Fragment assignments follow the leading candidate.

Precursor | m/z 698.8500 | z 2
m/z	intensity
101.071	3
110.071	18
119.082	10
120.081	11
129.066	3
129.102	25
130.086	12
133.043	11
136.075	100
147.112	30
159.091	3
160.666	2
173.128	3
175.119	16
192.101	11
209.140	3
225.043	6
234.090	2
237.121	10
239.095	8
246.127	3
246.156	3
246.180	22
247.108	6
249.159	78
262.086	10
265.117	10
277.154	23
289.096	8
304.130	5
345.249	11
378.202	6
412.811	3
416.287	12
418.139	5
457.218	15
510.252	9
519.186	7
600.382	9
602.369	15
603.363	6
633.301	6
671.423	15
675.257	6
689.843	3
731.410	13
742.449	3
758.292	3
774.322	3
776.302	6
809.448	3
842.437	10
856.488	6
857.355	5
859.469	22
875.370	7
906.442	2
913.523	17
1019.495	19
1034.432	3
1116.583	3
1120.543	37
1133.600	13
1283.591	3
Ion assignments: 147.112: y1 +K, 246.180: y2 +V, 345.249: y3 +V, 416.287: y4 +A, 602.369: y5 +W, 731.410: y6 +E, 859.469: y7 +Q, 1019.495: y8 +C(cam), 510.252: y8(2+), 1120.543: y9 +T, 277.154: b2 +LY, 378.202: b3 +T, 129.102: y1-H2O, 130.086: y1-NH3, 842.437: y7-NH3, 633.301: y10-H2O(2+), 1034.432: b8-H2O, 249.159: a2, 689.843: precursor-H2O(2+), 234.090: TC(cam)-CO internal, 247.108: YT-H2O internal, 262.086: TC(cam) internal, 265.117: YT internal, 289.096: C(cam)Q internal, 418.139: C(cam)QE internal, 519.186: TC(cam)QE internal, 101.071: immonium Q, 133.043: immonium C(cam), 136.075: immonium Y, 159.091: immonium W
Possible identities: {"LYTC(cam)QEWAVVK": "99%"}
Mods: carbamidomethylation on C4
Calculated monoisotopic mass: 1395.6857 Da
Precursor error: -0.2 ppm
Bond coverage: 9 of 10
Source protein: IQ domain-containing protein F6 (IQCF6, A8MYZ5)
Measured neutral mass: 1395.685 Da
Order taken from the database: L1-Y2

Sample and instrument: Organism(s): Homo sapiens. Proteolysis was carried out with trypsin. Method used for fragmentation: HCD.